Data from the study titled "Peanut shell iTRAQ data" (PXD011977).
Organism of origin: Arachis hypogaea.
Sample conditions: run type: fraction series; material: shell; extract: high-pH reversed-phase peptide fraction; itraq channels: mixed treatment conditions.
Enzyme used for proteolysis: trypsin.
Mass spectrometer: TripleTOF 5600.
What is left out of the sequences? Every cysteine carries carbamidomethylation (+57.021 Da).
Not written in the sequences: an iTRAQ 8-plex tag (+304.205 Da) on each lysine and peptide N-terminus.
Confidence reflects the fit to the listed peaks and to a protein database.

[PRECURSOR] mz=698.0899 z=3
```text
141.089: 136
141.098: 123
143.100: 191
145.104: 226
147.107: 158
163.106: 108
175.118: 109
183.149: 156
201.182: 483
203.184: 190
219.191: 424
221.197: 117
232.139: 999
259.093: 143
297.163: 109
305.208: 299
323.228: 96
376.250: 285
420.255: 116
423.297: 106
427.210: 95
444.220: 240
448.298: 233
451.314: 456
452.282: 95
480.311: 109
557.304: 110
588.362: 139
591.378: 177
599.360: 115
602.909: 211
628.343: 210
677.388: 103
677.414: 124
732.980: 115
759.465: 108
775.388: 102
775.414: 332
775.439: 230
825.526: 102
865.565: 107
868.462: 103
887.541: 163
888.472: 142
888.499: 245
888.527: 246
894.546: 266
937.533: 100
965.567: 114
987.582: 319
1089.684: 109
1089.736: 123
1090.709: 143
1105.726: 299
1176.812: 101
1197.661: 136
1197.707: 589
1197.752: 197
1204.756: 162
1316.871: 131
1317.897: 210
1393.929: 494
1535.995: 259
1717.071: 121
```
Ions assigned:
- y(1) +R, 175.118
- y(2) +G, 232.139
- y(4) +PD, 444.220
- y(5) +I, 557.304
- y(6) +A, 628.343
- y(7) +F, 775.414
- y(8) +L, 888.499
- y(9) +V, 987.582
- y(11) +PI, 1197.707
- y(11)^2+, 599.360
- y(13) +SK, 1717.071
- b(1) +A, 376.250
- b(3)^2+ +SK, 448.298
- b(5) +PI, 1105.726
- b(6)^2+ +V, 602.909
- b(7) +L, 1317.897
- b(8)^2+ +F, 732.980
- b(9) +A, 1535.995
- internal PIVL, 423.297
Best candidate: ASKPIVLFAIPDGR, almost certain
Mods: only the fixed ones | Formula: C83[13C]14H162N24[15N]2O24 | Calculated mass: 2091.2666 Da | Share of listed intensity explained: 40% | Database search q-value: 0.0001 | Measured neutral mass: 2091.248 Da | Order not shown by the fragments: S2-K3, P4-I5, P11-D12